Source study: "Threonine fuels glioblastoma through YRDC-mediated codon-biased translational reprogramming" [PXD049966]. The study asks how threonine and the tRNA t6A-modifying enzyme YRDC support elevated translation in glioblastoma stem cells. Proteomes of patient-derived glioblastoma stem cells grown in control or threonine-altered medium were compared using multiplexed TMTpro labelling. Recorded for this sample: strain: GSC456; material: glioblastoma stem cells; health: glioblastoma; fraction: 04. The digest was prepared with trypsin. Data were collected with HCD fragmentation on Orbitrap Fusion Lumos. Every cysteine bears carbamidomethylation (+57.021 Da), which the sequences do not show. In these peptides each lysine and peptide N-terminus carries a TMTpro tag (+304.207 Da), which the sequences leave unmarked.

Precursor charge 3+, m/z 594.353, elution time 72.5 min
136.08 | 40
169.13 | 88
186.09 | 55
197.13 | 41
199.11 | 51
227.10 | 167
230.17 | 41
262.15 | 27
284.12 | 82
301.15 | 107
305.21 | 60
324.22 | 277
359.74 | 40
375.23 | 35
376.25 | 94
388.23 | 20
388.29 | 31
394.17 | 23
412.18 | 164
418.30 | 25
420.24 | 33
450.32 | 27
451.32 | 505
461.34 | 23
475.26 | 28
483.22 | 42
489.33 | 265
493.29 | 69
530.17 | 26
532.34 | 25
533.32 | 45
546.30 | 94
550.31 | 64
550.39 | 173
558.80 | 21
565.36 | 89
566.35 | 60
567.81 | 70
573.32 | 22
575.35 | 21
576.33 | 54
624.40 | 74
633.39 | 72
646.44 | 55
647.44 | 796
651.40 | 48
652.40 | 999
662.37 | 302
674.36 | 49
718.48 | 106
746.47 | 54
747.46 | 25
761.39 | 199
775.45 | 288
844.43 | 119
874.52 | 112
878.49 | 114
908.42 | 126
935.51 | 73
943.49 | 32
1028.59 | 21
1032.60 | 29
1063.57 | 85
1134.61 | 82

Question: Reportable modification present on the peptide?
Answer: Nope.

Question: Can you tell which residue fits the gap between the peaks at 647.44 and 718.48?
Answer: The spacing of 71.04 matches alanine (A), whose residue mass is 71.04.

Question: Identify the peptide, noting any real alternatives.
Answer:
1. ALYPEGQAPVK - almost certain, 99%

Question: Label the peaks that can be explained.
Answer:
136.08: Imm-Y
169.13: internal PV-CO
186.09: internal GQ
197.13: internal PV
199.11: internal PE-CO
227.10: internal PE
284.12: internal PEG
305.21: cleaved tag
324.22: y3²⁺
359.74: y4²⁺
376.25: b1
412.18: internal PEGQ
451.32: y1
461.34: a2
483.22: internal PEGQA
489.33: b2
550.39: y2
624.40: a3
647.44: y3
652.40: b3
718.48: y4
878.49: b5
935.51: b6
1032.60: y7
1063.57: b7
1134.61: b8

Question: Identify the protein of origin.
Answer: Transgelin-2 (TAGLN2, P37802), residues 68 to 78.

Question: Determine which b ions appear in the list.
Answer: b1, b2, b3, b5, b6, b7 and b8.

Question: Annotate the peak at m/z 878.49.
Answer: Peak m/z 878.49 -> b5: the first 5 residues (ALYPE), charge 1+.